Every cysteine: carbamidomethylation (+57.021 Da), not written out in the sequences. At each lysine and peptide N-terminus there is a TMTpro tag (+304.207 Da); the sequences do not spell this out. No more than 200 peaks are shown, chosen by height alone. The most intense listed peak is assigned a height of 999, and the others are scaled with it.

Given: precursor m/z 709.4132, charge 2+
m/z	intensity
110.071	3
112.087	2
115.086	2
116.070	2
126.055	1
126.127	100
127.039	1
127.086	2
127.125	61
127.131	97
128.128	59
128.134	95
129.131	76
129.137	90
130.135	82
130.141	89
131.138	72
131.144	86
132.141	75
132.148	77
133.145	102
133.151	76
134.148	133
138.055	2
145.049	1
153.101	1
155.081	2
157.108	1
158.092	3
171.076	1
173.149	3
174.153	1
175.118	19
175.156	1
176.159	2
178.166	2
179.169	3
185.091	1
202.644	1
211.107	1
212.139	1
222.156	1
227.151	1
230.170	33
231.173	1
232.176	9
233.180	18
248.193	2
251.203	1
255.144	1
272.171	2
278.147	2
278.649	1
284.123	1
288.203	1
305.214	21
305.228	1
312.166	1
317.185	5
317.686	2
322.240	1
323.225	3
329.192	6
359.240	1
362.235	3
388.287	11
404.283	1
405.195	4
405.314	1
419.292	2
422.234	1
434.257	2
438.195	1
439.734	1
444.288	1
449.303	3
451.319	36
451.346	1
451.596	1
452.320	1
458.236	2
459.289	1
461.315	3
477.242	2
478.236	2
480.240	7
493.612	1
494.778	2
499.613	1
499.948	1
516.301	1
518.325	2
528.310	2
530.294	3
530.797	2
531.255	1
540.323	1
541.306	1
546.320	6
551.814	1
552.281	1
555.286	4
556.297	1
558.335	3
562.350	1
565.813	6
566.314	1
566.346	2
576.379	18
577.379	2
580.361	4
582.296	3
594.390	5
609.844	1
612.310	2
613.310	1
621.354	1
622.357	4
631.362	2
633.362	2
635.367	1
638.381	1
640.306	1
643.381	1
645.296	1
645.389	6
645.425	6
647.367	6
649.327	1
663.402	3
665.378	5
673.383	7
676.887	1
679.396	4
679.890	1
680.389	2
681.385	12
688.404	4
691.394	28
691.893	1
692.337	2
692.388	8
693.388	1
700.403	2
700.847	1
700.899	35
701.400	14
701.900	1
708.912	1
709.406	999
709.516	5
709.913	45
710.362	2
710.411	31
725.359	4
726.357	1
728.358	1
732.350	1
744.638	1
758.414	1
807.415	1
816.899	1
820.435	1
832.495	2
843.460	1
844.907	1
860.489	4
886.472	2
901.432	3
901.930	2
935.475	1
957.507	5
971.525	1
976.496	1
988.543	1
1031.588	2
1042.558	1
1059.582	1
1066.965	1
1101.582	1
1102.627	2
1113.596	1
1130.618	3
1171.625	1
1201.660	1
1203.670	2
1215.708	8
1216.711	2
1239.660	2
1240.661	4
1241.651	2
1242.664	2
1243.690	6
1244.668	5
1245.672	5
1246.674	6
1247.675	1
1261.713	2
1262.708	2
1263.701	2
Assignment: RAQAEQAALR [99%]
PTMs: only the fixed ones; Formula: C53[13C]7H105N19[15N]2O18; Theoretical neutral mass: 1416.8122 Da; Mass error: -0.2 ppm; Explained intensity: 50%; Cleavages seen: 8 of 9; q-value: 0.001; Taxon: Homo sapiens; Residues the ladder does not order: A4-E5
Explained peaks:
* 112.087 = immonium R-NH3
* 126.127 = reporter
* 127.125 = reporter
* 127.131 = reporter
* 128.128 = reporter
* 128.134 = reporter
* 129.131 = reporter
* 129.137 = reporter
* 130.135 = reporter
* 130.141 = reporter
* 131.138 = reporter
* 131.144 = reporter
* 132.141 = reporter
* 132.148 = reporter
* 133.145 = reporter
* 133.151 = reporter
* 134.148 = reporter
* 157.108 = y1-H2O
* 158.092 = y1-NH3
* 175.118 = y1
* 288.203 = y2
* 305.214 = tag ion
* 359.240 = y3
* 422.234 = b5-NH3(2+)
* 461.315 = b1
* 494.778 = b6(2+)
* 530.294 = b7(2+)
* 530.797 = b7(2+)+i
* 541.306 = y5-NH3
* 558.335 = y5
* 565.813 = b8(2+)
* 566.314 = b8(2+)+i
* 622.357 = b9(2+)
* 643.381 = b3-NH3
* 700.403 = parent-H2O(2+)
* 700.899 = parent-NH3(2+)
* 701.400 = parent-NH3(2+)+i
* 701.900 = parent-NH3(2+)+2i
* 758.414 = y7
* 832.495 = a5
* 843.460 = b5-NH3
* 860.489 = b5
* 886.472 = y8
* 957.507 = y9
* 971.525 = b6-NH3
* 988.543 = b6
* 1031.588 = a7
* 1042.558 = b7-NH3
* 1059.582 = b7
* 1102.627 = a8
* 1113.596 = b8-NH3
* 1130.618 = b8

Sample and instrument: The biological material was derived from Homo sapiens. Proteins were proteolysed with trypsin. Acquisition: HCD on Orbitrap Exploris 480.